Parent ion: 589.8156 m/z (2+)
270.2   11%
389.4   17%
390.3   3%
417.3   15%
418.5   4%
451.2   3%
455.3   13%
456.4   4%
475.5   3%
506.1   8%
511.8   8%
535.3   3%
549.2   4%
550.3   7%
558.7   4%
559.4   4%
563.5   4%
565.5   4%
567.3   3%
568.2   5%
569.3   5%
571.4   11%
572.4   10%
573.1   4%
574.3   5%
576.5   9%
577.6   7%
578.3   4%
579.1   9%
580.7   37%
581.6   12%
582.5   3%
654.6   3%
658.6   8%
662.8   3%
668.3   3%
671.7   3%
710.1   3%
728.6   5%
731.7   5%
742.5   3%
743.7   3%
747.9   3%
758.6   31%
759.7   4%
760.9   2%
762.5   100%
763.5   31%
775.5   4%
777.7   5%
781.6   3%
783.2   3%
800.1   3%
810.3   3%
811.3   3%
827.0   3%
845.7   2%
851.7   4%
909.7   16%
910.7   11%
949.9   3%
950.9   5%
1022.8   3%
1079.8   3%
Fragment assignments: {"451.2": "y3 +FER", "550.3": "y4 +V", "762.5": "y6 +PD", "909.7": "y7 +F", "455.3": "y7 2+", "270.2": "b3 +VGL", "417.3": "b4 +F", "728.6": "b7 +PDV", "389.4": "a4", "580.7": "parent-H2O 2+", "418.5": "b4 isotope", "763.5": "y6 isotope", "910.7": "y7 isotope"}
Possible identities: {"VGLFPDVFER": "confident, 99%"}
PTMs: none
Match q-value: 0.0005
Order not shown by the fragments: V1-L3, P5-D6, F8-R10

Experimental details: The sample was obtained from Selaginella moellendorffii. Sample conditions: run type: fraction series; material: green tissue; extract: native protein extract, size exclusion chromatography; fraction: SEC fraction 23. Proteins were subjected to digestion with trypsin. Measurements were performed with Orbitrap Fusion Lumos as the instrument. Expect fragment mass errors of up to 0.5 m/z.